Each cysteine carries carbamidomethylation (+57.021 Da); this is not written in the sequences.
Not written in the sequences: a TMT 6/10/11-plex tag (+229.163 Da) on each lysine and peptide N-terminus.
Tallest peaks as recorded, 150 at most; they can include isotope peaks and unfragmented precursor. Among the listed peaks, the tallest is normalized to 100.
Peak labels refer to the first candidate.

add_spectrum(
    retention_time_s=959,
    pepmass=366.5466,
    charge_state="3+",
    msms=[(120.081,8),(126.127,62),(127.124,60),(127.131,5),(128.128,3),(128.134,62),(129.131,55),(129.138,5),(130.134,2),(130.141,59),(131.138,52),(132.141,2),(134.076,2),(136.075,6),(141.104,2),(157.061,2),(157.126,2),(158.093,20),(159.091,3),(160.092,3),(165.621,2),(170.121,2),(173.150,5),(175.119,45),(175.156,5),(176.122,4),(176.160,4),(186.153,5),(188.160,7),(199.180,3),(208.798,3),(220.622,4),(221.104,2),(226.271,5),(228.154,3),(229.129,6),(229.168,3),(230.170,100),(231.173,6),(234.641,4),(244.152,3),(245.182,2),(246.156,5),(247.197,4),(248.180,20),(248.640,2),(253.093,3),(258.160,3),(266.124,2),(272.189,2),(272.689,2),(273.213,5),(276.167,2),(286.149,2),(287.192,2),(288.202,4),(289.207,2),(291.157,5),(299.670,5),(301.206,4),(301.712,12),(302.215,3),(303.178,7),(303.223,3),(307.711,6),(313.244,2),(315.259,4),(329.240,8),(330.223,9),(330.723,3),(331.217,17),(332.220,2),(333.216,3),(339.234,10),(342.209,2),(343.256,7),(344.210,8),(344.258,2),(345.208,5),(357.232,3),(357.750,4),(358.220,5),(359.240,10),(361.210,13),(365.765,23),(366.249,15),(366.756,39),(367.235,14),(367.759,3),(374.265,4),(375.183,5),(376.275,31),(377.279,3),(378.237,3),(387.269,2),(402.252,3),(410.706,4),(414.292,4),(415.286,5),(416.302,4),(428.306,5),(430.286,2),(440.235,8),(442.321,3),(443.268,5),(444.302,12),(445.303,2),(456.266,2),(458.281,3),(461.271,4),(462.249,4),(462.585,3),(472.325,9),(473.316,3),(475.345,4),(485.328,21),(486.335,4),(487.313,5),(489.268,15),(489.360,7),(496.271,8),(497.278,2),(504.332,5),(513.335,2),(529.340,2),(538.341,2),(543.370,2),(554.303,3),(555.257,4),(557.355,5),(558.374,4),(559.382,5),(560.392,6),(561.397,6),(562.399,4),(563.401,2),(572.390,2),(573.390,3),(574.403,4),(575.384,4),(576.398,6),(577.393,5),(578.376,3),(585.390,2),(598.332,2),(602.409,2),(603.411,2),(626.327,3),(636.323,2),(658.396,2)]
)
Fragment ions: 230.170 tag ion, 128.134 reporter, 126.127 reporter, 127.124 reporter, 130.141 reporter, 129.131 reporter, 131.138 reporter, 175.119 y_1+, 158.093 y_1-NH3+, 331.217 b_1+, 444.302 b_2+, 440.235 y_3+, 303.178 y_2+, 231.173 tag ion isotope, 129.138 reporter, 127.131 reporter, 176.122 y_1+ isotope, 555.257 y_4+, 416.302 a_2+, 220.622 y_3++, 128.128 reporter, 303.223 a_1+, 332.220 b_1+ isotope, 286.149 y_2-NH3+, 543.370 b_3+, 658.396 b_4+, 130.134 reporter, 132.141 reporter isotope, 445.303 b_2+ isotope, 636.323 y_5-H2O+
Suggested sequence: TLVDHQR, probability 98%
Chemical formula: C44[13C]4H81N14[15N]O14; Precursor error: -1.1 ppm; Share of listed intensity explained: 49%; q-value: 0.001; Protein match: Zinc finger protein 445 (ZNF445, P59923); Position in protein: 695-701; Observed mass: 1096.618 Da; Residues the ladder does not order: none

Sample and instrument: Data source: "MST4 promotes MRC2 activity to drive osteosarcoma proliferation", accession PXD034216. The sample was taken from Homo sapiens. Recorded for this sample: strain: SaOS-2; material: osteosarcoma cells; tmt mix: MST4 overexpression and empty vector control, three replicates each. The proteins underwent trypsin digestion. Spectra from Orbitrap Fusion, fragmentation method HCD.